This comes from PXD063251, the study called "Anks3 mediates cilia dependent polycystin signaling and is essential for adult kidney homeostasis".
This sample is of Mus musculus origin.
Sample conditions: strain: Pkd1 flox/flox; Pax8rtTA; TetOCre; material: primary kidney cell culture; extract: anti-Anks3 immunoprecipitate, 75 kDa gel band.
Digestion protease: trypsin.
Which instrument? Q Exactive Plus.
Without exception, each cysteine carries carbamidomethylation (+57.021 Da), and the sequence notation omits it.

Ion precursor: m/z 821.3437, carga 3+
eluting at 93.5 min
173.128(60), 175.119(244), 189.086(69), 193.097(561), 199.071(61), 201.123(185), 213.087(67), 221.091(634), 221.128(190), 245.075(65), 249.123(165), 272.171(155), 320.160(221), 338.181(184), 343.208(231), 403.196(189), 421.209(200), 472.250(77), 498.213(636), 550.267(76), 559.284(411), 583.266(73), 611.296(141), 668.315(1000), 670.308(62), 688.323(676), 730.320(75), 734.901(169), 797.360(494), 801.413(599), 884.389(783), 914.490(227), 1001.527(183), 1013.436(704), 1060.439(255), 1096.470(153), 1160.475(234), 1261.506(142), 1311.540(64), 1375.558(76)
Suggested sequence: GYVTFTSSDENTM[Oxidation]ESEGLCYR - 99%
Mods: oxidation on M13; Elemental formula: C102H152N26O41S2; Mass error: +1.7 ppm; Order taken from the database: G1-Y2, F5-E10
Fragment matches:
173.128(60) [internal VT-28], 175.119(244) [y1], 189.086(69) [internal TS], 193.097(561) [a2], 199.071(61) [none], 201.123(185) [internal VT], 213.087(67) [none], 221.091(634) [b2], 221.128(190) [internal TF-28], 245.075(65) [internal DE], 249.123(165) [internal TF], 272.171(155) [none], 320.160(221) [b3], 338.181(184) [y2], 343.208(231) [none], 403.196(189) [b4-18], 421.209(200) [b4], 472.250(77) [none], 498.213(636) [y3], 550.267(76) [b5-18], 559.284(411) [none], 583.266(73) [none], 611.296(141) [y4], 668.315(1000) [y5], 670.308(62) [none], 688.323(676) [none], 730.320(75) [none], 734.901(169) [none], 797.360(494) [y6], 801.413(599) [none], 884.389(783) [y7], 914.490(227) [none], 1001.527(183) [none], 1013.436(704) [y8], 1060.439(255) [none], 1096.470(153) [y9-64], 1160.475(234) [y9], 1261.506(142) [y10], 1311.540(64) [none], 1375.558(76) [y11]
Likely co-fragmented peptide: LGSEDVESQDPDSTSLLESEAPR, charge 3, m/z 821.05; its peaks: y2 272.171, y3 343.208, y4 472.250, y5 559.284, y6 688.323, b7 730.320, y7 801.413, y8 914.490, y9 1001.527, b10 1060.439